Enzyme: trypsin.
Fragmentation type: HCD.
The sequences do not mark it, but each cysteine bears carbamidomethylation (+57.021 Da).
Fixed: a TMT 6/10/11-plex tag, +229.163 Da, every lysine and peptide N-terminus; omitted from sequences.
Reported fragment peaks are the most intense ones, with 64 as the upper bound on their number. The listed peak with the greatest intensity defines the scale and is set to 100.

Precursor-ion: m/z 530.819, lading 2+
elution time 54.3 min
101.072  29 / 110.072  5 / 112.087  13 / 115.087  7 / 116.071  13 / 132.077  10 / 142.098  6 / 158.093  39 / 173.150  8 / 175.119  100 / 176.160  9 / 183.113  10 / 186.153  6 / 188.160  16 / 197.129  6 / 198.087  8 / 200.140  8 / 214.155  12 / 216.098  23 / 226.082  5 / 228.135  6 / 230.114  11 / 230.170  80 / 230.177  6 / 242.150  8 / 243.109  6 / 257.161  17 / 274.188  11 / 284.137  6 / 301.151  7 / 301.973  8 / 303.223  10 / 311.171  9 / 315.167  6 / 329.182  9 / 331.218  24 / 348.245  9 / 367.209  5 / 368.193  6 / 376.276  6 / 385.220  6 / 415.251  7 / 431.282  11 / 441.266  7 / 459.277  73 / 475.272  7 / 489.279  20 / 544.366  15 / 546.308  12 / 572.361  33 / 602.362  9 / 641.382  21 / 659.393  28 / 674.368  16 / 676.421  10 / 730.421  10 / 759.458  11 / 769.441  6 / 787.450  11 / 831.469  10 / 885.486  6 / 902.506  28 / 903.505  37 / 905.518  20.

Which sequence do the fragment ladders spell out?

The 2+ precursor at m/z 530.819 corresponds to a neutral mass of 1059.623 Da.

Beginning at water plus a proton (19.018), read the y ions from the C-terminus:
y1 175.119: +156.101 = R
y2 274.188: +99.069 = V
y4 489.279: +215.091 = a gap, perhaps N + T, or Q + S
y5 602.362: +113.083 = L/I
y6 730.421: +128.059 = Q
Subtract the last y ion from the whole peptide (MH+): 330.21 = T with the terminal +229.16

b ladder, read from the N-terminal end, beginning with a proton (1.007):
b1 331.218: +330.211 = T with the terminal +229.16
b2 459.277: +128.059 = Q
b3 572.361: +113.084 = L/I
b4 659.393: +87.032 = S
b5 787.450: +128.057 = Q
From the last b ion to the whole peptide (MH+ - H2O): 255.17 = a gap, perhaps R + V

Result: TQISQVR, 1059.624 Da (calculated). The mass differences alone cannot distinguish L from I.

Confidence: near certain, 99%
Annotation: 101.072 is Q immonium; 112.087 is R-NH3 immonium; 158.093 is y1-NH3; 175.119 is y1; 198.087 is int(SQ-H2O); 200.140 is int(QV-CO); 214.155 is int(QI-CO); 216.098 is int(SQ); 228.135 is int(QV); 230.170 is cleaved tag; 242.150 is int(QI); 257.161 is y2-NH3; 274.188 is y2; 303.223 is a1; 311.171 is int(QIS-H2O); 315.167 is int(SQV); 329.182 is int(QIS); 331.218 is b1; 385.220 is y3-NH3; 431.282 is a2; 441.266 is b2-H2O; 459.277 is b2; 489.279 is y4; 544.366 is a3; 572.361 is b3; 602.362 is y5; 641.382 is b4-H2O; 659.393 is b4; 730.421 is y6; 759.458 is a5; 769.441 is b5-H2O; 787.450 is b5